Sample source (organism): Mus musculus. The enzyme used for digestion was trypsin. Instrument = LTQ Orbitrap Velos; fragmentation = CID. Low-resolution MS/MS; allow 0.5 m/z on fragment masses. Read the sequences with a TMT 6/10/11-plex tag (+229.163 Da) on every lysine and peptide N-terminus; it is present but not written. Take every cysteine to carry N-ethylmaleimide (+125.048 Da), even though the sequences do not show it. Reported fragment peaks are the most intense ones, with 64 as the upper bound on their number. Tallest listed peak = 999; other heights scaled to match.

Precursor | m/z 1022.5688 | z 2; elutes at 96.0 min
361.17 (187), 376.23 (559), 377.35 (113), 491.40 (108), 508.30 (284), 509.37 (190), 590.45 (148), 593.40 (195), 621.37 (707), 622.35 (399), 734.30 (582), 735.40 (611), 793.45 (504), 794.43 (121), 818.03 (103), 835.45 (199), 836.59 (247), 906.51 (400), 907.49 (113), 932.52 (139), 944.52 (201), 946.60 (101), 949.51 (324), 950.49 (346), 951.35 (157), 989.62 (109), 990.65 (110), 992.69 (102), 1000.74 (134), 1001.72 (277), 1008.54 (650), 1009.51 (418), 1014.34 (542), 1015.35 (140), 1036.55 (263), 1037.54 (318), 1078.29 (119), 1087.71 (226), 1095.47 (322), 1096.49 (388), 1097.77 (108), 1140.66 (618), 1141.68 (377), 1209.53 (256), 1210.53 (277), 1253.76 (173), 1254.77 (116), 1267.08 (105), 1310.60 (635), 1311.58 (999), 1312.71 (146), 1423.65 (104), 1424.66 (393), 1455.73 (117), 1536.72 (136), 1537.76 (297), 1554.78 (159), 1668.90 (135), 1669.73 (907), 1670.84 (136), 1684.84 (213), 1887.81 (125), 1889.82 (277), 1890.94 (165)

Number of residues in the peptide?
14 residues long.

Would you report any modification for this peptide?
No, none to report.

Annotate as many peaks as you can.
{"376.23": "y1 +K", "491.40": "y2 +D", "590.45": "y3 +V", "1008.54": "y7", "1095.47": "y8 +S", "1209.53": "y9 +N", "1310.60": "y10 +T", "1423.65": "y11 +I", "361.17": "b1 +M", "508.30": "b2 +F", "621.37": "b3 +L", "734.30": "b4 +I", "835.45": "b5 +T", "949.51": "b6 +N", "1036.55": "b7 +S", "1668.90": "b13", "932.52": "b6-NH3", "593.40": "a3", "1536.72": "y12 or b12-NH3", "1014.34": "prec-NH3++", "377.35": "y1 isotope", "1009.51": "y7 isotope"}

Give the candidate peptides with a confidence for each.
MFLITNSPSSFVDK
Conf.: 0.99
Other possibilities: nothing close

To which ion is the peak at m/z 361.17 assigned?
m/z 361.17 is b1: the first residue (M), charge 1+.